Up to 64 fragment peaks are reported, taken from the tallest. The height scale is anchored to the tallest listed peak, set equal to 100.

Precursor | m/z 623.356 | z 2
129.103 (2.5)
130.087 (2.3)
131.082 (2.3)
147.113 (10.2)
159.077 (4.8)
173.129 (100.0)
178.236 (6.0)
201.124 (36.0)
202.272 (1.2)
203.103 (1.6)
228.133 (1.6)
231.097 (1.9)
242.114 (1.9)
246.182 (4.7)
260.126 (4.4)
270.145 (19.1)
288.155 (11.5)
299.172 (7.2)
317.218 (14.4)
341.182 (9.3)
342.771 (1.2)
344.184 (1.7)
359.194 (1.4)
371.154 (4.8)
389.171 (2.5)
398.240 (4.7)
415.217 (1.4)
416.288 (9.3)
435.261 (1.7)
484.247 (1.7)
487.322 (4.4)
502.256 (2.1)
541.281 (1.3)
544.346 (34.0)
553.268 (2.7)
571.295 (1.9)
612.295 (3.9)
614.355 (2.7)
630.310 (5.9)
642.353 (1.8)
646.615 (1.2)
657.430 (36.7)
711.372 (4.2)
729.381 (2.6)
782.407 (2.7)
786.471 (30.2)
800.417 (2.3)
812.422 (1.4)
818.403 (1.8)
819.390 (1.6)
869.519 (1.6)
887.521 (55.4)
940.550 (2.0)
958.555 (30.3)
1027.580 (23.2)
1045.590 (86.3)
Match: SLSATELGAVAVK [0.99]
Chemical formula: C54H96N14O19
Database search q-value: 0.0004
Taxon: Trichoplusia ni
Order not fixed by the main ion series: S1-L2
Peak identities: 173.129 [a2], 1045.590 [y11], 887.521 [y9], 657.430 [y7], 201.124 [b2], 544.346 [y6], 958.555 [y10], 786.471 [y8], 1027.580 [y11-H2O], 270.145 [b3-H2O], 317.218 [y3], 288.155 [b3], 147.113 [y1], 341.182 [b4-H2O], 416.288 [y4], 299.172 [int(GAVA)], 159.077 [int(SA)], 246.182 [y2], 260.126 [int(SAT)], 487.322 [y5], 614.355 [p-H2O++], 129.103 [y1-H2O], 130.087 [y1-NH3], 131.082 [int(SA-CO)], 940.550 [y10-H2O], 242.114 [int(SAT-H2O)], 231.097 [int(TE)], 344.184 [int(TEL)], 435.261 [y9-H2O++], 203.103 [int(TE-CO)], 869.519 [y9-H2O], 228.133 [int(GAV)], 415.217 [int(ATEL)], 812.422 [b9-H2O], 359.194 [b4]

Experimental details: The study's record names Spodoptera frugiperda and Trichoplusia ni. The sample: strain: High Five; material: cells; extract: tryptic peptides, high pH reversed-phase prefractionated; method: MaxQuant Andromeda peak list, HCD FTMS. Proteins were digested with trypsin. The software merged each recognised isotope cluster into one peak at charge 1.